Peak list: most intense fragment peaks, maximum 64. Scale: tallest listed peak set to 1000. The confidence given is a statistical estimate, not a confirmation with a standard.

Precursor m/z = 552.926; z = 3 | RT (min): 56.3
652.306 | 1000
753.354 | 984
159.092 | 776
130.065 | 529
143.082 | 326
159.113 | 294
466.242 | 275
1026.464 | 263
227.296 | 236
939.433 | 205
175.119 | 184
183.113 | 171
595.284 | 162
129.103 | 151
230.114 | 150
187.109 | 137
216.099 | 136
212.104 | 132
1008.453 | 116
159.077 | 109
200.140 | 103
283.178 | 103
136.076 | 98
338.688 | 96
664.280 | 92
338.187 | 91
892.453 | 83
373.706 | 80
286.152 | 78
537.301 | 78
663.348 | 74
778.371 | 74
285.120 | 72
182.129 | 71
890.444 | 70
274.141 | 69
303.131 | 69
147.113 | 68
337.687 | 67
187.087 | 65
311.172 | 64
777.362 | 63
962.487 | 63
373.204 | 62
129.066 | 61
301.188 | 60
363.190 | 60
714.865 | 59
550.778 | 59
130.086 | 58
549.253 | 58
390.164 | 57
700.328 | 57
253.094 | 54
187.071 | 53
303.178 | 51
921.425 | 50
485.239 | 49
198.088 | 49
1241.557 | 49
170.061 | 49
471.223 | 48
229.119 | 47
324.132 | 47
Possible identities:
* AASVSSQSWTGEYQR | 99%
Mods: none
Formula: C70H105N21O26
Calculated mass: 1655.7540 Da
Share of listed intensity explained: 66%
Backbone bonds with an ion: 11 of 14
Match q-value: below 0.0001
Fragment annotation: [(175.119, "y(1)"), (303.178, "y(2)"), (466.242, "y(3)"), (595.284, "y(4)"), (652.306, "y(5)"), (753.354, "y(6)"), (939.433, "y(7)"), (1026.464, "y(8)"), (1241.557, "y(10)"), (143.082, "b(2)"), (230.114, "b(3)"), (286.152, "y(2)-NH3"), (921.425, "y(7)-H2O"), (1008.453, "y(8)-H2O"), (212.104, "b(3)-H2O"), (311.172, "b(4)-H2O"), (485.239, "b(6)-H2O"), (700.328, "b(8)-H2O"), (159.077, "internal-AS"), (159.113, "internal-SV-CO"), (187.071, "internal-GE"), (187.109, "internal-SV"), (198.088, "internal-SQ-H2O"), (216.099, "internal-SQ"), (274.141, "internal-SVS"), (285.120, "internal-SSQ-H2O"), (303.131, "internal-SSQ"), (390.164, "internal-SSQS"), (136.076, "Y immonium"), (159.092, "W immonium")]

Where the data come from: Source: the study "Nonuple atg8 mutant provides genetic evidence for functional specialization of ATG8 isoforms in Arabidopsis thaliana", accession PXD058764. organism=Arabidopsis thaliana. Recorded for this sample: strain: Col-0; material: seedlings, 7-day-old; extract: streptavidin pull-down of biotinylated proteins, on-bead trypsin digest. Digest: trypsin. Fragment spectra were generated by HCD and measured on Orbitrap Exploris 480.